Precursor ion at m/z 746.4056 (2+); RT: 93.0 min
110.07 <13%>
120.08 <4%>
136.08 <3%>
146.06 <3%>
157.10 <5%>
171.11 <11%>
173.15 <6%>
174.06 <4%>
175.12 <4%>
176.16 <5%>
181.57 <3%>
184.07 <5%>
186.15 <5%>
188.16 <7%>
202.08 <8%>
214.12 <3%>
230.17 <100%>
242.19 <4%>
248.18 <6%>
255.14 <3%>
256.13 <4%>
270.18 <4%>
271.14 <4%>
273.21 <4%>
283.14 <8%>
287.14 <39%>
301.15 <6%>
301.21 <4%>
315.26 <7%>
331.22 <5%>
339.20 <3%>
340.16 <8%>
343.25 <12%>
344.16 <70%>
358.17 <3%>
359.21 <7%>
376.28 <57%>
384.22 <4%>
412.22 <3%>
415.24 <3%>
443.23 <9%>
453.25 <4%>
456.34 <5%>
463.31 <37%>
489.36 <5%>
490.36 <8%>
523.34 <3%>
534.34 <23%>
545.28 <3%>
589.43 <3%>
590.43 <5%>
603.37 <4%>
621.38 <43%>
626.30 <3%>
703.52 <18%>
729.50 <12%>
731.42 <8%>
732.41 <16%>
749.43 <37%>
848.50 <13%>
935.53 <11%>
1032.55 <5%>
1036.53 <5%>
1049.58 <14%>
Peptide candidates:
  [+42.0106]-MIGVNSVQSASK[+229.1629] (99%)
Modifications: acetylation on the N-terminus and a TMT 6/10/11-plex tag on K12
Elemental formula: C60[13C]4H111N16[15N]O21S
Backbone bonds with an ion: 11 of 11
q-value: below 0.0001
Source protein: Pleckstrin and Sec7 domain containing 3 (Psd3, Q8C0E9)
Location: 1-12
Protein's organism: Mus musculus
Observed mass: 1490.797 Da
Order not fixed by the main ion series: none
Interpreted peaks: a1 146.06; internal GV 157.10; internal IG 171.11; b1 174.06; internal NS-H2O 184.07; internal NS 202.08; internal VN 214.12; whole tag 230.17; internal IGV 270.18; internal GVN 271.14; internal VNS-H2O 283.14; b2 287.14; internal VNS 301.15; b3 344.16; internal GVNS 358.17; y1 376.28; internal IGVN 384.22; a4 415.24; b4 443.23; y2 463.31; y3 534.34; y4-H2O 603.37; y4 621.38; b6-H2O 626.30; y5-H2O 731.42; y5-NH3 732.41; y5 749.43; y6 848.50; y7 935.53; y8-NH3 1032.55; y8 1049.58

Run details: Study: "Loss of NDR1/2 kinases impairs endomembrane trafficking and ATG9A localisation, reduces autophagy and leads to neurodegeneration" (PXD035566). Species: Mus musculus. Experimental condition: strain: C57BL/6J background; material: hippocampus; time: postnatal day 20; extract: total proteome (phospho-enrichment flow-through), high-pH reversed-phase fraction; tmt mix: 5 control and 5 Ndr1/2 double knockout hippocampi; fraction: high-pH fraction 4. Enzymatic digestion was performed using trypsin. Peptides were fragmented with HCD and the spectra were recorded on Orbitrap Eclipse.